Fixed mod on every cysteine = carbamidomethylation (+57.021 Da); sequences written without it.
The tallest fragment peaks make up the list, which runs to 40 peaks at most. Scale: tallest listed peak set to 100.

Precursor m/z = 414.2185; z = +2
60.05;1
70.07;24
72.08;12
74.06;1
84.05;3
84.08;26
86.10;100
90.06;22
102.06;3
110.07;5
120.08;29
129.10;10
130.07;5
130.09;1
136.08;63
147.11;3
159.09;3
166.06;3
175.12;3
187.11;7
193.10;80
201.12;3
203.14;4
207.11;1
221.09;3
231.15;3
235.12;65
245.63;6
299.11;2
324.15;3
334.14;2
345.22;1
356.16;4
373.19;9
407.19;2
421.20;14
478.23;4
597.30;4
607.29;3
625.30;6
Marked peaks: y1 90.06 | y2 203.14 | b3 407.19 | b4 478.23 | b5 625.30 | b5-H2O 607.29 | a5 597.30 | DAF internal 334.14 | imm K-NH3 84.08 | imm L/I 86.10 | imm F 120.08 | imm Y 136.08
Peptide call: KYDAFLA [very low, 35%]
Neutral mass: 826.422 Da

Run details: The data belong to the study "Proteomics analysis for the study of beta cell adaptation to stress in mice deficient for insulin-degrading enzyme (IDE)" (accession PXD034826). Organism of origin: Mus musculus. The study asks how deficiency of insulin-degrading enzyme (IDE) affects protein homeostasis and the unfolded protein response in pancreatic beta cells. Islets from three IDE knockout and three wild-type non-obese diabetic (NOD) mice were compared by label-free proteomics, each sample injected three times. Experimental condition: strain: NOD; material: pancreatic islets. The digest was prepared with trypsin. Instrument for these spectra: timsTOF. Fragments with a clear isotope pattern were recalculated as singly charged ions.